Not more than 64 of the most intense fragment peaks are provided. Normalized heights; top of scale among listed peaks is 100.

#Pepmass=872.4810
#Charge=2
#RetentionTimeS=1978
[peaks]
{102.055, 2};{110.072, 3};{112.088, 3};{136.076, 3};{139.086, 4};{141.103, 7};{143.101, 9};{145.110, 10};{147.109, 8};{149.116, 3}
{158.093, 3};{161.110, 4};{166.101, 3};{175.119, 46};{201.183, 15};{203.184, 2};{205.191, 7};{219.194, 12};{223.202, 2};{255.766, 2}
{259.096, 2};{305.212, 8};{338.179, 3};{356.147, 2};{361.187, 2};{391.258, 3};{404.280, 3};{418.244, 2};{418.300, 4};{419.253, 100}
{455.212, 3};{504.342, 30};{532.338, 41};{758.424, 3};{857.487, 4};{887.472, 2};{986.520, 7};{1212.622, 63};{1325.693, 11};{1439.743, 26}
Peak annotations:
175.119  y1
361.187  y3
857.487  y9
986.520  y10
1212.622  y12
1325.693  y13
419.253  b1
532.338  b2
758.424  b4
887.472  b5
158.093  y1-17
391.258  a1
504.342  a2
356.147  PEE internal
455.212  PEEV internal
102.055  E immonium
112.088  R-17 immonium
305.212  tag ion
Top hit: [+304.2054]-NIPEEVAAAALADR
ID confidence: fairly confident, 90%
Chemical formula: C68[13C]7H126N21[15N]O25 | Calculated mass: 1742.9470 Da | Mass error: +0.3 ppm | Intensity explained: 71% | Cleavages seen: 6 of 13 | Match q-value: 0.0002 | Protein's organism: Acanthochromis polyacanthus | Measured neutral mass: 1742.947 Da | Order not shown by the fragments: P3-E4, V6-L11, A12-D13

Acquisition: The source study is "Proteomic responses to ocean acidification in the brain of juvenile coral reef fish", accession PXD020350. The sample comes from Acanthochromis polyacanthus. Sample conditions: material: whole brain; time: juvenile, 5 weeks old; extract: protein, tryptic peptides, SCX fractionated; mixed channels: control and elevated CO2 (short-term, long-term, inter-generational) for sensitive and tolerant parental phenotypes. The sample was digested using trypsin. Mass spectrometer used: Q Exactive HF.